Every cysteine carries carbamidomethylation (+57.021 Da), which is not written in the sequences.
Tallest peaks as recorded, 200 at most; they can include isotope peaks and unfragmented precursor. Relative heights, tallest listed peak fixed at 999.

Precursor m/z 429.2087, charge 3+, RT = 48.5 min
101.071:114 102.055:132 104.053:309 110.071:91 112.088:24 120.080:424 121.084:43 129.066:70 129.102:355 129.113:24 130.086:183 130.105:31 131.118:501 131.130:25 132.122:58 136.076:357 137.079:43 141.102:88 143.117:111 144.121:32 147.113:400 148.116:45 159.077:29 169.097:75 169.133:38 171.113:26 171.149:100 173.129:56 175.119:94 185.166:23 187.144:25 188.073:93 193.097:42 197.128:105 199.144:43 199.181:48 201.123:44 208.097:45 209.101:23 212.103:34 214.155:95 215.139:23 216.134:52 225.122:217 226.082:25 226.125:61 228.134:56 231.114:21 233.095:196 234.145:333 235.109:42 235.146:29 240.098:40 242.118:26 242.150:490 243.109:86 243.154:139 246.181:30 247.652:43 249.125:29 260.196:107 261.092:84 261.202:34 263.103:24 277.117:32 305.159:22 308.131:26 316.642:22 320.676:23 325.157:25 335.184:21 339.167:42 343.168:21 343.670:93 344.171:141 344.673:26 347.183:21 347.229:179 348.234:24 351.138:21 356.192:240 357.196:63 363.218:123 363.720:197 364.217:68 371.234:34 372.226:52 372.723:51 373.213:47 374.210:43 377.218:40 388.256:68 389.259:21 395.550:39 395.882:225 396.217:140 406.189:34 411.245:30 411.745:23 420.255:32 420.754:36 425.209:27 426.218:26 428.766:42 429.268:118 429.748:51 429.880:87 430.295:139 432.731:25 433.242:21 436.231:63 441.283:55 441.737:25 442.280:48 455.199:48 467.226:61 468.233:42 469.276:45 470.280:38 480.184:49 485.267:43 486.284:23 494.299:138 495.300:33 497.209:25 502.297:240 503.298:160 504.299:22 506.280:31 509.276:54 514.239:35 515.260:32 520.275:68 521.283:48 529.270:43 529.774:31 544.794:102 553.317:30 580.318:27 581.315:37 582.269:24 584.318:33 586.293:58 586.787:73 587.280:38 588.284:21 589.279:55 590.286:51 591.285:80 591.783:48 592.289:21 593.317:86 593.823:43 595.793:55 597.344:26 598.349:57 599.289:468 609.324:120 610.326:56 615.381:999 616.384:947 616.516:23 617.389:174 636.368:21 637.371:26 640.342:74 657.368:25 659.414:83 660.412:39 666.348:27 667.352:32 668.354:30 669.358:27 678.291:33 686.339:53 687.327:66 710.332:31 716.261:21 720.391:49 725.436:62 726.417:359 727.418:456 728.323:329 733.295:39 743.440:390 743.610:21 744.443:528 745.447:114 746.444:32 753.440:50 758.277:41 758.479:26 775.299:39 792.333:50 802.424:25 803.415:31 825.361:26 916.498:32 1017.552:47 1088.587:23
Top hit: NNREYDFLSK
Confidence: almost certain
Modifications: none | Calculated monoisotopic mass: 1284.6099 Da | Precursor mass error: -4.3 ppm | Share of listed intensity explained: 18% | Bond coverage: 8 of 9 | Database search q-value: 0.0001
Ion assignments: 102.055 imm. E, 112.088 imm. R-17, 120.080 imm. F, 121.084 imm. F+i, 129.102 y1-18, 129.113 imm. R, 130.086 y1-17, 130.105 y1-18+i, 136.076 imm. Y, 137.079 imm. Y+i, 147.113 y1, 148.116 y1+i, 216.134 y2-18, 234.145 y2, 235.146 y2+i, 247.652 y4^2, 347.229 y3, 348.234 y3+i, 494.299 y4, 495.300 y4+i, 497.209 b4-17, 514.239 b4, 529.270 y8^2, 529.774 y8^2+i, 586.293 y9^2, 609.324 y5, 610.326 y5+i, 775.299 b6-17, 792.333 b6

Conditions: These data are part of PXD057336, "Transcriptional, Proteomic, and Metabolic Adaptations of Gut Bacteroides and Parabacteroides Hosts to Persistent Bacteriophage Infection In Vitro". The sample was digested using trypsin. The instrument was Orbitrap Exploris 480, and the fragmentation method was HCD.